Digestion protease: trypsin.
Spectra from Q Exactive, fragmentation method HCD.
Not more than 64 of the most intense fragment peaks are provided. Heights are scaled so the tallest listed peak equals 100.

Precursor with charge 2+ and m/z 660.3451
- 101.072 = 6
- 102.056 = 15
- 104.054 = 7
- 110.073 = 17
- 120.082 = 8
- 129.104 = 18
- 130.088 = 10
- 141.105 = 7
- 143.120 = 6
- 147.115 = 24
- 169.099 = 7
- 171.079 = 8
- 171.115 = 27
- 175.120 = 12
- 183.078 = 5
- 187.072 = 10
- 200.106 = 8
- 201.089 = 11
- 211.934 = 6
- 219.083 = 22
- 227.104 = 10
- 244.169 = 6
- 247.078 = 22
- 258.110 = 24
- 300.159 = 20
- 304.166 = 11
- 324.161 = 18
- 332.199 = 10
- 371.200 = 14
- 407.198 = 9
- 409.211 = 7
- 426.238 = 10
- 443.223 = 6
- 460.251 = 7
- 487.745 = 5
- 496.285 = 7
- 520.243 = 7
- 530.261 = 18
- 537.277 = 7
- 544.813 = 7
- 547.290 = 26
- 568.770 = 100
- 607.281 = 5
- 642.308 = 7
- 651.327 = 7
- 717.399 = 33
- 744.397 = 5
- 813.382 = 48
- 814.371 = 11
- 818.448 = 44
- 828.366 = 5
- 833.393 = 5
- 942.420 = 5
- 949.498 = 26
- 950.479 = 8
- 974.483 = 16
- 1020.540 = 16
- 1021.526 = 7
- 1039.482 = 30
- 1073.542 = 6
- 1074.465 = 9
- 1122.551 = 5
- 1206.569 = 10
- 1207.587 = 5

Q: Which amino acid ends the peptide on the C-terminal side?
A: Residue: lysine (K).

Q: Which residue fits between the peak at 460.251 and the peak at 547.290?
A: Observed difference: 87.039. Matching residue: serine (S). Residue mass: 87.032.

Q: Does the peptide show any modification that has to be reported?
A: The answer is no.

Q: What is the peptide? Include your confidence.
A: LGEAMTGISQNAK
Certainty: 99%

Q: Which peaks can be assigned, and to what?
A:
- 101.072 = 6 imm. Q
- 102.056 = 15 imm. E
- 104.054 = 7 imm. M
- 110.073 = 17 n/a
- 120.082 = 8 n/a
- 129.104 = 18 y1-H2O
- 130.088 = 10 y1-NH3
- 141.105 = 7 n/a
- 143.120 = 6 a2
- 147.115 = 24 y1
- 169.099 = 7 n/a
- 171.079 = 8 n/a
- 171.115 = 27 b2
- 175.120 = 12 n/a
- 183.078 = 5 n/a
- 187.072 = 10 n/a
- 200.106 = 8 n/a
- 201.089 = 11 n/a
- 211.934 = 6 n/a
- 219.083 = 22 n/a
- 227.104 = 10 n/a
- 244.169 = 6 n/a
- 247.078 = 22 n/a
- 258.110 = 24 internal GEA
- 300.159 = 20 b3
- 304.166 = 11 n/a
- 324.161 = 18 n/a
- 332.199 = 10 y3
- 371.200 = 14 b4
- 407.198 = 9 n/a
- 409.211 = 7 n/a
- 426.238 = 10 n/a
- 443.223 = 6 n/a
- 460.251 = 7 y4
- 487.745 = 5 n/a
- 496.285 = 7 n/a
- 520.243 = 7 n/a
- 530.261 = 18 y5-NH3
- 537.277 = 7 n/a
- 544.813 = 7 n/a
- 547.290 = 26 y5
- 568.770 = 100 n/a
- 607.281 = 5 n/a
- 642.308 = 7 n/a
- 651.327 = 7 n/a
- 717.399 = 33 y7
- 744.397 = 5 n/a
- 813.382 = 48 n/a
- 814.371 = 11 n/a
- 818.448 = 44 y8
- 828.366 = 5 n/a
- 833.393 = 5 n/a
- 942.420 = 5 n/a
- 949.498 = 26 y9
- 950.479 = 8 n/a
- 974.483 = 16 n/a
- 1020.540 = 16 n/a
- 1021.526 = 7 n/a
- 1039.482 = 30 n/a
- 1073.542 = 6 n/a
- 1074.465 = 9 n/a
- 1122.551 = 5 n/a
- 1206.569 = 10 n/a
- 1207.587 = 5 n/a

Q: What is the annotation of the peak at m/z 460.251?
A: Assignment for m/z 460.251: y4, i.e. the last 4 residues (QNAK), charge 1+.

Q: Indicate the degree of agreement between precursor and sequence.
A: theoretical_mz=660.3348; error=+15.6 ppm.

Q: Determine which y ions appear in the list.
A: y1, y3, y4, y5, y7, y8 and y9.